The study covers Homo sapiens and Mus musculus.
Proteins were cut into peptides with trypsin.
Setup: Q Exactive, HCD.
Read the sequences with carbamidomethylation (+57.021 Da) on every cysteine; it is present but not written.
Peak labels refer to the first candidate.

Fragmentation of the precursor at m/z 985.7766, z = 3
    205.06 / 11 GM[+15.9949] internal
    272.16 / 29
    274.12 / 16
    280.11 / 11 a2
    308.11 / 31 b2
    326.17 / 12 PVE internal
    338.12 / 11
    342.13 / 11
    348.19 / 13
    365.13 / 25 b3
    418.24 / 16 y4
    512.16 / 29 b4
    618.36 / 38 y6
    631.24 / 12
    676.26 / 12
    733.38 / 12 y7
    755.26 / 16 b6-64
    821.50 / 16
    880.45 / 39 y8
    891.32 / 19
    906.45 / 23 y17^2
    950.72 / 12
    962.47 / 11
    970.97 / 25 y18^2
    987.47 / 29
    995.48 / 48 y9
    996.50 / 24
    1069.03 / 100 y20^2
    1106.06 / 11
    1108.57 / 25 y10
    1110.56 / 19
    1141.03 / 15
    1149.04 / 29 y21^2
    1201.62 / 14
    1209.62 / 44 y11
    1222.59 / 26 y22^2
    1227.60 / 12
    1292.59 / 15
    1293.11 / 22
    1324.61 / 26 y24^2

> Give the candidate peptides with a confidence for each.
FCGM[+15.9949]FCPVEGSSENKTIDFDSLSVGR
Estimated confidence: 99%
Other possibilities: none

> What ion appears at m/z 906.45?
At m/z 906.45 the ion is y17^2, which denotes the last 17 residues (GSSENKTIDFDSLSVGR), charge 2+.

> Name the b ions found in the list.
b2, b3 and b4.

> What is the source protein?
Dihydropyrimidinase-related protein 2 (Dpysl2, A0AAQ4VMY7, Mus musculus), residues 34 to 59.

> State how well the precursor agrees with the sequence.
Compared with the calculated m/z (985.7701), the error amounts to +6.6 ppm.